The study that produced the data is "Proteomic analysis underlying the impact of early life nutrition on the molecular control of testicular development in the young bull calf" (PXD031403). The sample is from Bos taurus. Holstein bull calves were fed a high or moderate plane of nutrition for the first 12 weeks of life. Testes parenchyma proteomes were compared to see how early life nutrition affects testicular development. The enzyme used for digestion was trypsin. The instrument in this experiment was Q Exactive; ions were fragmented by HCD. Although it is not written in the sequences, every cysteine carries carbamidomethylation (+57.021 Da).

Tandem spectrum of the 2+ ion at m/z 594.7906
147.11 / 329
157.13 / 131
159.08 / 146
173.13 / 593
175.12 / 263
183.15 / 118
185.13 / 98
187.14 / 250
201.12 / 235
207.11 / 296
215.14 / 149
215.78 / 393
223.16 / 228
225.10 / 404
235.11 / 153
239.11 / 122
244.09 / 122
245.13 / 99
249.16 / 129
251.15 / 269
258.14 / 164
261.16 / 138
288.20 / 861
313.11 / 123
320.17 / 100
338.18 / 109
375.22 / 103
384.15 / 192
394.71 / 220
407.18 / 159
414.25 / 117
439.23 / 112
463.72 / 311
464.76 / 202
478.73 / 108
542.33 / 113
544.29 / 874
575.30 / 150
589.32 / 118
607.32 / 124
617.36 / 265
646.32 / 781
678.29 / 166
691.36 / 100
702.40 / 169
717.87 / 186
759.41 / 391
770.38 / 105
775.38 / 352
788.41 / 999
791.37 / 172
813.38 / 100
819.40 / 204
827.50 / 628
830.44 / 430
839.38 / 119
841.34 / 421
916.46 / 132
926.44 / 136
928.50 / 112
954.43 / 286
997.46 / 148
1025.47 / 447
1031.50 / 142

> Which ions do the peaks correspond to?
y6: 788.41
y4: 544.29
y1: 147.11
y6^2: 394.71
b5-NH3: 384.15
b2: 159.08
y2: 261.16
y8: 916.46
b4-NH3: 313.11
y5: 691.36
a3: 245.13

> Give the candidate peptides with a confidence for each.
ASNGAPFPWNK, probability 90%
Likely interfering peptide: AYDGRDYIALNEDLR, 3+, precursor 595.29. Ions: y1 175.12, b2 235.11, y2 288.20, y5 646.32, b6 678.29, y6 759.41, y7 830.44, b7 841.34, b8 954.43, b9 1025.47